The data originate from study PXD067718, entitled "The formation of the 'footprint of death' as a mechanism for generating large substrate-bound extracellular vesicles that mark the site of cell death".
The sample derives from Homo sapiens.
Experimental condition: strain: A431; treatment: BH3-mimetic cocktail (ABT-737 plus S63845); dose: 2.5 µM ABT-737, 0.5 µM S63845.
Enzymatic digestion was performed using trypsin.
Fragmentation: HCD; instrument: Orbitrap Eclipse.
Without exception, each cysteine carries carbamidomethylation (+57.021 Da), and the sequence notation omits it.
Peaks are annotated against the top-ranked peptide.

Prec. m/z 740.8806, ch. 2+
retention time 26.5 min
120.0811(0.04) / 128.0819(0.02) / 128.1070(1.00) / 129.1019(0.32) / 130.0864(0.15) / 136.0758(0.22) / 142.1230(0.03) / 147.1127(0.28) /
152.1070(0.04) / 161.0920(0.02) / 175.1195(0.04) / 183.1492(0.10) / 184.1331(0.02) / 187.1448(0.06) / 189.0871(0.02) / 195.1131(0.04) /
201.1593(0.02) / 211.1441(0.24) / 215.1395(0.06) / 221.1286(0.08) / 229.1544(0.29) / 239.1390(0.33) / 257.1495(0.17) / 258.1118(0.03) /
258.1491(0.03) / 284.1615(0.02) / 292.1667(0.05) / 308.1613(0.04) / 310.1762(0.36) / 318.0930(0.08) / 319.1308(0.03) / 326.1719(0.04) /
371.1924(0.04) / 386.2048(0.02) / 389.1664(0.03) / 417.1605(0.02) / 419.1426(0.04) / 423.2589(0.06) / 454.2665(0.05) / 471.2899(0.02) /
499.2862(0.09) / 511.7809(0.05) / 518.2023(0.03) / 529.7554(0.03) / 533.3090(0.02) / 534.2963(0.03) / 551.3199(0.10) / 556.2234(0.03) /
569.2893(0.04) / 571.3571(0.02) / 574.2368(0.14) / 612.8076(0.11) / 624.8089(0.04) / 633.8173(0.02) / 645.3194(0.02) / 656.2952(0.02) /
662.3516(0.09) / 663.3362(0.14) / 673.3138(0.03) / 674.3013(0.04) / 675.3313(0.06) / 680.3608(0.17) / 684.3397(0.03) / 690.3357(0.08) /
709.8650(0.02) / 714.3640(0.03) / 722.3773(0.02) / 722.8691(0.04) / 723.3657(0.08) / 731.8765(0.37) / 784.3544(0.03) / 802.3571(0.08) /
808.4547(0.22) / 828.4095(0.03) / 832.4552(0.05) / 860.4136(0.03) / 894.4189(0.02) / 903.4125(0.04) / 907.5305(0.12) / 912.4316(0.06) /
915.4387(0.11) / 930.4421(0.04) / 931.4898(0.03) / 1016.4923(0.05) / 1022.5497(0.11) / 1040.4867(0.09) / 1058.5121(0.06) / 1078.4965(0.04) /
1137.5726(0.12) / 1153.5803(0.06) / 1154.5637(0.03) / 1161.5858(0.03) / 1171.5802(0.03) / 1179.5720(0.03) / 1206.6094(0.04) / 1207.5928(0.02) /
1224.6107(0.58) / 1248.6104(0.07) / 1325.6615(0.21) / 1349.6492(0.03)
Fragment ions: 147.1127 -> y1 +K | 310.1762 -> y2 +Y | 423.2589 -> y3 +I | 551.3199 -> y4 +Q | 680.3608 -> y5 +E | 808.4547 -> y6 +K | 907.5305 -> y7 +V | 454.2665 -> y7^2 | 1022.5497 -> y8 +D | 511.7809 -> y8^2 | 1137.5726 -> y9 +D | 569.2893 -> y9^2 | 1224.6107 -> y10 +S | 612.8076 -> y10^2 | 1325.6615 -> y11 +T | 663.3362 -> y11^2 | 257.1495 -> b2 +(ac)-LT | 574.2368 -> b5 +SDD | 673.3138 -> b6 +V | 930.4421 -> b8 +KE | 1058.5121 -> b9 +Q | 529.7554 -> b9^2 | 1171.5802 -> b10 +I | 129.1019 -> y1-H2O | 130.0864 -> y1-NH3 | 292.1667 -> y2-H2O | 533.3090 -> y4-H2O | 534.2963 -> y4-NH3 | 662.3516 -> y5-H2O | 1206.6094 -> y10-H2O | 1207.5928 -> y10-NH3 | 239.1390 -> b2-H2O | 326.1719 -> b3-H2O | 556.2234 -> b5-H2O | 912.4316 -> b8-H2O | 1040.4867 -> b9-H2O | 1153.5803 -> b10-H2O | 1154.5637 -> b10-NH3 | 128.1070 -> a1 | 229.1544 -> a2 | 731.8765 -> precursor-H2O^2 | 161.0920 -> int(TS-CO) | 189.0871 -> int(TS) | 318.0930 -> int(SDD) | 371.1924 -> int(EQI) | 386.2048 -> int(KEQ) | 417.1605 -> int(SDDV) | 419.1426 -> int(TSDD) | 499.2862 -> int(KEQI) | 136.0758 -> immonium Y
Candidates, best first: {"(ac)-LTSDDVKEQIYK": "leaning, 75%"}
Precursor neutral mass: 1479.747 Da